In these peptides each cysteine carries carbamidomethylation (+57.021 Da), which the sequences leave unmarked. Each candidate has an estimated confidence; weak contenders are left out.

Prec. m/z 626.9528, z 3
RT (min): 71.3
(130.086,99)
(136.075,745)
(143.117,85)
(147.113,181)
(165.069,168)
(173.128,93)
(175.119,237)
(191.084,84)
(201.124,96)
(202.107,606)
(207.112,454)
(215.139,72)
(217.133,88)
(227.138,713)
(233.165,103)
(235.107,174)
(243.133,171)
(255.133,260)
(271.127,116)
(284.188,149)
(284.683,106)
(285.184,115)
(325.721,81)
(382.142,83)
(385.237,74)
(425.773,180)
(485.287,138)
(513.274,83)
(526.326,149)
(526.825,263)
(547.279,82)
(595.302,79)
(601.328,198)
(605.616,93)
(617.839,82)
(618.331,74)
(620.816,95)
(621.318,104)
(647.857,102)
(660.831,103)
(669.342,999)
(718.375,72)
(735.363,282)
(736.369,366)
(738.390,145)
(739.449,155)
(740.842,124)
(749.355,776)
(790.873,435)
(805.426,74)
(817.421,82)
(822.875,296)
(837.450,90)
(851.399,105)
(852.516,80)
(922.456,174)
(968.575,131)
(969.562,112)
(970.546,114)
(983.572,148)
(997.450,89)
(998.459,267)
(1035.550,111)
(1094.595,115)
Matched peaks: 175.12 is y1; 547.28 is y9++; 620.82 is y10++; 669.34 is y11++; 749.36 is y12++; 822.88 is y13++; 235.11 is b2; 382.14 is b3; 660.83 is y11-NH3++; 740.84 is y12-NH3++; 790.87 is y13-CH4SO++; 207.11 is a2; 605.62 is parent-CH4SO+++; 136.08 is imm Y; 621.32 is y10++ isotope
Likeliest peptide: AYM[+15.9949]CPFMQFIEGGRR (good, 90%)
Elemental formula: C82H123N23O22S3
Error: -0.5 ppm
Matched intensity: 39%
Bonds covered: 6 of 14
Protein: SEC24 homolog D, COPII coat complex component (Sec24d, Q6NXL1)
Observed mass: 1877.837 Da
Further peaks fit a co-eluting peptide: TGIGSGLSLSGIVHPELSR/3 at m/z 627.35, with 601.33 is y5; 738.39 is y6; 837.45 is y7; 1094.60 is y10

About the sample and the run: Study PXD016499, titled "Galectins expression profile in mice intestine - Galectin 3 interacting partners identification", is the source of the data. The sample derives from Mus musculus. Recorded for this sample: strain: C57BL/6; material: jejunum enterocytes. Digested with trypsin. Fragmentation type: HCD.